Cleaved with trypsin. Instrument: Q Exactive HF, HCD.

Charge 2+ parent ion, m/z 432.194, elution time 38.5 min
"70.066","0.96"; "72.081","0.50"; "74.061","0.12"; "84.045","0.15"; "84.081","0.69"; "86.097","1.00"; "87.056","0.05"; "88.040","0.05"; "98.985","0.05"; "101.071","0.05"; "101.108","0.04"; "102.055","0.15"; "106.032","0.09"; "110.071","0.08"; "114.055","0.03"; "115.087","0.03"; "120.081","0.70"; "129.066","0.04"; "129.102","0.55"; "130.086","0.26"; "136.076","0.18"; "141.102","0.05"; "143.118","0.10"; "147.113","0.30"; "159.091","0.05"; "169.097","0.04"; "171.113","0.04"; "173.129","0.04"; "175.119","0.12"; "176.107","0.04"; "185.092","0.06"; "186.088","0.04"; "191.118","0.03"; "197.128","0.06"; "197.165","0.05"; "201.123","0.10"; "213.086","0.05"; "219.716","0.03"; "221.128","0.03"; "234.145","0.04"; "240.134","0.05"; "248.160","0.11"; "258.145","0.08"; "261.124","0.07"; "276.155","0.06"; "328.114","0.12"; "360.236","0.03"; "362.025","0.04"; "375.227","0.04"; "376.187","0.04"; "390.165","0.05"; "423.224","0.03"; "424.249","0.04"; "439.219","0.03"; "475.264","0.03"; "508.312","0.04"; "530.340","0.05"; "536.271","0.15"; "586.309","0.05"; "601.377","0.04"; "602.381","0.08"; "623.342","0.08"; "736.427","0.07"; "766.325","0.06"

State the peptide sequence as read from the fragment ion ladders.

The 2+ precursor ion, m/z 432.194, has neutral mass 862.373 Da.

y ions, from the C-terminus, starting at water plus a proton (19.018):
y1 147.113: +128.095 = K
y2 276.155: +129.042 = E
y3 439.219: +163.064 = Y
y4 536.271: +97.052 = P
y6 766.325: +230.054 = a mass that would fit D + D
Going from the last y ion to the whole peptide (MH+): 97.06 = P

From the N-terminus, the b series, with one proton (1.007) as its origin:
b2 213.086: +212.079 = a gap, perhaps D + P
b3 328.114: +115.028 = D

The complement of y 766.325 lies 115.02 from b 213.086: D

PDDPYEK, calculated mass 862.371 Da, is the peptide that was matched.

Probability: 0.99
What each peak is: 70.066 (imm P); 84.045 (imm E-H2O); 84.081 (imm K-NH3); 88.040 (imm D); 101.108 (imm K); 102.055 (imm E); 129.102 (y1-H2O); 130.086 (y1-NH3); 136.076 (imm Y); 147.113 (y1); 185.092 (a2); 213.086 (b2); 258.145 (y2-H2O); 276.155 (y2); 328.114 (b3); 390.165 (internal PYE); 439.219 (y3); 536.271 (y4); 766.325 (y6)